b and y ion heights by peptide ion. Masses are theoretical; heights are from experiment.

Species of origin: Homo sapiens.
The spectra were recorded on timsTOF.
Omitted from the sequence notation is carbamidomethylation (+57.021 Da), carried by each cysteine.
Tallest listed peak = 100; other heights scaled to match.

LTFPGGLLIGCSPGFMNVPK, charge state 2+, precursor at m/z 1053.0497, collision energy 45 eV
[362.207, 60%](b3) [516.282, 73%](b5) [588.317, 34%](y5) [686.387, 90%](b7) [799.471, 73%](b8) [889.460, 100%](y8) [912.555, 94%](b9) [969.577, 35%](b10) [976.492, 39%](y9) [1136.523, 54%](y10)
[1193.544, 50%](y11) [1216.639, 48%](b12) [1306.628, 52%](y12)

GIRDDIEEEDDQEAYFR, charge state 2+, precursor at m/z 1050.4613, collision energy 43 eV
[556.288, 59%](y4) [813.389, 54%](y6) [928.416, 76%](y7) [928.437, 100%](b8) [1172.485, 60%](y9) [1172.507, 64%](b10) [1287.534, 28%](b11)

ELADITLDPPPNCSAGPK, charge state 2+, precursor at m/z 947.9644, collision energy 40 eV
[243.134, 16%](b2) [314.171, 15%](b3) [429.198, 25%](b4) [542.282, 21%](b5) [619.287, 14%](y6) [643.330, 32%](b6) [733.330, 26%](y7) [756.414, 36%](b7) [830.383, 22%](y8) [871.441, 87%](b8)
[927.435, 31%](y9) [968.494, 12%](b9) [1024.488, 100%](y10) [1139.515, 19%](y11) [1252.599, 16%](y12) [1353.647, 17%](y13) [1466.731, 24%](y14)

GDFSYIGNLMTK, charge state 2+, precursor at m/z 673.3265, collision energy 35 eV
[248.160, 37%](y2) [379.201, 75%](y3) [407.156, 27%](b4) [492.285, 32%](y4) [570.219, 27%](b5) [606.328, 33%](y5) [663.349, 63%](y6) [683.304, 30%](b6) [776.433, 100%](y7) [854.368, 12%](b8)
[939.497, 84%](y8) [1026.529, 29%](y9) [1098.492, 62%](b10) [1173.597, 16%](y10)

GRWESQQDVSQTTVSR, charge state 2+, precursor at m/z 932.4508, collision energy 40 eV
[462.267, 53%](y4) [691.373, 70%](y6) [744.342, 100%](b6) [877.474, 45%](y8) [987.428, 29%](b8) [1120.559, 60%](y10) [1650.772, 29%](y14)

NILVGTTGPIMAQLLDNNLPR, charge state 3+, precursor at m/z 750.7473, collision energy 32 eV
[341.218, 63%](b3) [385.256, 65%](y3) [440.287, 34%](b4) [497.308, 66%](b5) [499.299, 63%](y4) [699.404, 100%](b7) [728.369, 42%](y6) [826.943, 62%](y15++) [841.453, 38%](y7) [877.467, 69%](y16++)
[905.978, 68%](y17++) [954.537, 48%](y8) [966.562, 29%](b10) [1082.595, 35%](y9) [1153.632, 40%](y10) [1284.673, 26%](y11) [1397.757, 46%](y12)

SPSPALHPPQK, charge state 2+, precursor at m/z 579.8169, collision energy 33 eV
[440.214, 74%](b5) [469.277, 100%](y4) [606.336, 90%](y5) [790.457, 33%](y7) [887.510, 51%](y8) [974.542, 76%](y9)

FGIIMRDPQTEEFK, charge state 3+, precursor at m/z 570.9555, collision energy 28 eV
[294.181, 20%](y2) [318.181, 33%](b3) [423.224, 64%](y3) [439.716, 76%](y7++) [640.801, 69%](y10++) [653.314, 70%](y5) [697.343, 82%](y11++) [753.885, 72%](y12++) [782.395, 100%](y13++) [833.434, 17%](b7)
[878.425, 22%](y7)

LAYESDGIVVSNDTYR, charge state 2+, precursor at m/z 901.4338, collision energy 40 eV
[439.230, 78%](y3) [477.234, 98%](b4) [564.266, 62%](b5) [668.300, 58%](y5) [679.293, 81%](b6) [736.315, 52%](b7) [755.332, 100%](y6) [849.399, 78%](b8) [854.400, 46%](y7) [948.467, 88%](b9)
[953.469, 40%](y8) [1047.536, 67%](b10) [1066.553, 52%](y9) [1134.568, 38%](b11) [1238.601, 33%](y11)

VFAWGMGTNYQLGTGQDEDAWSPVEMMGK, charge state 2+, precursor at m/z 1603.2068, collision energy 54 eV
[335.175, 40%](y3) [466.215, 79%](y4) [595.258, 47%](y5) [694.326, 41%](y6) [791.379, 74%](y7) [850.392, 100%](b8) [878.411, 60%](y8) [1127.498, 25%](b10) [1255.556, 21%](b11) [1379.597, 40%](y12)
[1494.624, 32%](y13)

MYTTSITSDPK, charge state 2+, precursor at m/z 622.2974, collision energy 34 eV
[244.166, 100%](y2) [295.111, 65%](b2) [359.193, 27%](y3) [396.159, 29%](b3) [446.225, 22%](y4) [547.272, 39%](y5) [660.356, 75%](y6) [747.388, 47%](y7) [848.436, 49%](y8) [949.484, 50%](y9)
[1112.547, 48%](y10)

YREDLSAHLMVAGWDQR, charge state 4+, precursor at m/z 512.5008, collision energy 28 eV
[302.646, 48%](y4++) [303.178, 39%](y2) [339.166, 52%](b5++) [418.201, 57%](b7++) [418.204, 63%](y3) [486.730, 75%](b8++) [543.272, 90%](b9++) [564.241, 30%](b4) [604.284, 60%](y4) [608.793, 100%](b10++)
[658.327, 22%](b11++) [661.305, 38%](y5) [693.845, 46%](b12++) [722.356, 48%](b13++) [732.342, 21%](y6) [764.357, 24%](b6) [835.394, 24%](b7) [972.453, 14%](b8)

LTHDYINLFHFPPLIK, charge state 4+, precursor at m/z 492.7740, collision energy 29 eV
[467.225, 70%](b4) [470.334, 50%](y4) [567.386, 75%](y5) [627.817, 63%](b10++) [630.288, 100%](b5) [714.455, 46%](y6) [851.514, 53%](y7) [857.415, 49%](b7) [998.582, 49%](y8) [1117.568, 87%](b9)

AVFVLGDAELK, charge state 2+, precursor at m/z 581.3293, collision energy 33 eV
[318.181, 65%](b3) [389.239, 27%](y3) [417.250, 60%](b4) [460.277, 73%](y4) [575.304, 28%](y5) [632.325, 100%](y6) [745.409, 38%](y7) [844.477, 65%](y8) [991.546, 31%](y9)